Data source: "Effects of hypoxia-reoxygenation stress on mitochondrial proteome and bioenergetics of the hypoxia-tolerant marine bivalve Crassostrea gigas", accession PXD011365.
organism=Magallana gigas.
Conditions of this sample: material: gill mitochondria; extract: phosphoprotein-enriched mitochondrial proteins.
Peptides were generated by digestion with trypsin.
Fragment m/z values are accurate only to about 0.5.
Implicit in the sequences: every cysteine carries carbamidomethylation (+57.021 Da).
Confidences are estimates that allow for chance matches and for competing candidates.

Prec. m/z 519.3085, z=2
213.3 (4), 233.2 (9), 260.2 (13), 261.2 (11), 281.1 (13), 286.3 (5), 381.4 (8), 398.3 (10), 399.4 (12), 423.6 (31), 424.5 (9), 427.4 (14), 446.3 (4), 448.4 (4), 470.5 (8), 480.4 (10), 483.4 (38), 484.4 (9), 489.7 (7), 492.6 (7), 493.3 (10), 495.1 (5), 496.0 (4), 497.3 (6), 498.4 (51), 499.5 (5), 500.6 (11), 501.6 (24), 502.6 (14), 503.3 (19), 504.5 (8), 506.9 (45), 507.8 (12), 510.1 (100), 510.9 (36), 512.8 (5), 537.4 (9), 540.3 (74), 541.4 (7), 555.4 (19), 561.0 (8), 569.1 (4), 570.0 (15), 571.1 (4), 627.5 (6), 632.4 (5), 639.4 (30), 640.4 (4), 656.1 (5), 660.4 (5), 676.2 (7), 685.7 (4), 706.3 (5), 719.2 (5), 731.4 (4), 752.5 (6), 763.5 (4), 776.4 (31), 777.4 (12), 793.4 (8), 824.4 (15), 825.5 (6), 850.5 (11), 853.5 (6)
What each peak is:
b3	286.3
b4	399.4
y8^2+	427.4
b5-18	480.4
y4	483.4
y4 isotope	484.4
b5	498.4
b5 isotope	499.5
prec-18^2+	510.1
b6-18	537.4
y5	540.3
y5 isotope	541.4
b6	555.4
y6	639.4
y6 isotope	640.4
y7	752.5
y8	853.5
Sequence: ALTLVGPNPR
Probability: 99%
PTMs: none | Calculated mass: 1036.6029 Da | Share of listed intensity explained: 44% | Bonds covered: 5 of 9 | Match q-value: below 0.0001 | Source protein: Solute carrier family 13 member 3 (A0A8W8KA96) | Position in protein: 134-143 | Species: Magallana gigas | Observed mass: 1036.602 Da | Stretches of unproven order: A1-L2, P7-R10